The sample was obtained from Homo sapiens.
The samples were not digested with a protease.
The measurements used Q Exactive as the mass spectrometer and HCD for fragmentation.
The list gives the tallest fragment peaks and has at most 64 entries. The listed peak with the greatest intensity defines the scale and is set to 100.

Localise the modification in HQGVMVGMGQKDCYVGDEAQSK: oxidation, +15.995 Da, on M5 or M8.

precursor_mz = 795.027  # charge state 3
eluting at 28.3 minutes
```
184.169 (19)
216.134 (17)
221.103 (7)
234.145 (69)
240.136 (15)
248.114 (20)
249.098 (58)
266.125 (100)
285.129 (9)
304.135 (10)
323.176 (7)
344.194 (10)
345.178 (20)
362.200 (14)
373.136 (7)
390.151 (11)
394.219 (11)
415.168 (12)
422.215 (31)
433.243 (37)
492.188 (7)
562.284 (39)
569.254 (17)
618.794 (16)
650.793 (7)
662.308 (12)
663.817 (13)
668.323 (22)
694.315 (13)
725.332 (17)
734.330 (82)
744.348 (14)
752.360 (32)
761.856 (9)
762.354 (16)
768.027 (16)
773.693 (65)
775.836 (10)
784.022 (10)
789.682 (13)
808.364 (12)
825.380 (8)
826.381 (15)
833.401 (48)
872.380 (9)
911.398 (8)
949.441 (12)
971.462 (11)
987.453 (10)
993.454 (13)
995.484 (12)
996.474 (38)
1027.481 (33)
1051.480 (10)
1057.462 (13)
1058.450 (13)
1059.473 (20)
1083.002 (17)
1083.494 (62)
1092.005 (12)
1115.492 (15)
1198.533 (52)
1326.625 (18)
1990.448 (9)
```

The modification is on M5: HQGVM(ox)VGMGQKDCYVGDEAQSK. Checked against b5 at 569.254, b6 at 668.323 and b7 at 725.332: M5 fits, no fit for M8.

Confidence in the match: 0.90
Peak annotations: 216.134 (y2-H2O); 234.145 (y2); 248.114 (b2-H2O); 249.098 (b2-NH3); 266.125 (b2); 285.129 (b5++); 304.135 (internal GVM(ox)); 344.194 (y3-H2O); 345.178 (y3-NH3); 362.200 (y3); 373.136 (internal GDEA); 394.219 (a4); 422.215 (b4); 433.243 (y4); 562.284 (y5); 569.254 (b5); 668.323 (b6); 725.332 (b7); 734.330 (y7); 773.693 (prec-CH4SO+++); 775.836 (b14++); 825.380 (b15++); 833.401 (y8); 911.398 (b17++); 996.474 (y9); 1059.473 (y20++)